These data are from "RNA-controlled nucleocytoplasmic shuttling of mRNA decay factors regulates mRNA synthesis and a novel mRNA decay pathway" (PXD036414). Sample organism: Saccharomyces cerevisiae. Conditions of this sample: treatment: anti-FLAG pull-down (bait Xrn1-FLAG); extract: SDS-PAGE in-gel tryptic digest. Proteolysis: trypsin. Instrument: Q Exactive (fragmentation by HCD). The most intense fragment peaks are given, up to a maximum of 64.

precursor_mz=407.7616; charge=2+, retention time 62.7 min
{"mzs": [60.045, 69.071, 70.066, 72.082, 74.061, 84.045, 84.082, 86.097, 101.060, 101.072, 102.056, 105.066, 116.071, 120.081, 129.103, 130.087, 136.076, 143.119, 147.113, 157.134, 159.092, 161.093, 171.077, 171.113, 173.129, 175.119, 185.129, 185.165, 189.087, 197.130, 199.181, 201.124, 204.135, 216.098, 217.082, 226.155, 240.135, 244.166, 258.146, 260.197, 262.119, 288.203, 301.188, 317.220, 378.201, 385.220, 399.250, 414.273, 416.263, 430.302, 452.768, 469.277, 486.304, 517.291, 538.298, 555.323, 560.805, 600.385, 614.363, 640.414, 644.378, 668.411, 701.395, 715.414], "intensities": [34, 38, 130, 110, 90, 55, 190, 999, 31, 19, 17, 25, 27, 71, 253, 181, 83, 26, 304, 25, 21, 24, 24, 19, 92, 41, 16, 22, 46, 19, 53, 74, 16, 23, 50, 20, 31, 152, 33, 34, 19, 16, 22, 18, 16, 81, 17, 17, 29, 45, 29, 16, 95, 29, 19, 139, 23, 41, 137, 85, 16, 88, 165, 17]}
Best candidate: LRDLGLK
Confidence in the match: fairly confident
Modifications: none
Precursor error: +1.7 ppm
Matched intensity: 53%
Bond coverage: 4 of 6
Source protein: ATP-dependent helicase NAM7 (NAM7, P30771)
Position in protein: 472-478
Organism: Saccharomyces cerevisiae
Assigned peaks:
y1 +K	147.113
y2 +L	260.197
y3 +G	317.220
y4 +L	430.302
b3 +LRD	385.220
b5 +LG	555.323
b6 +L	668.411
y1-H2O	129.103
y1-NH3	130.087
b5-NH3	538.298
a6	640.414
prec-NH3++	399.250
int. LG-CO	143.119
int. LG	171.113
immonium K-NH3	84.082
immonium L/I	86.097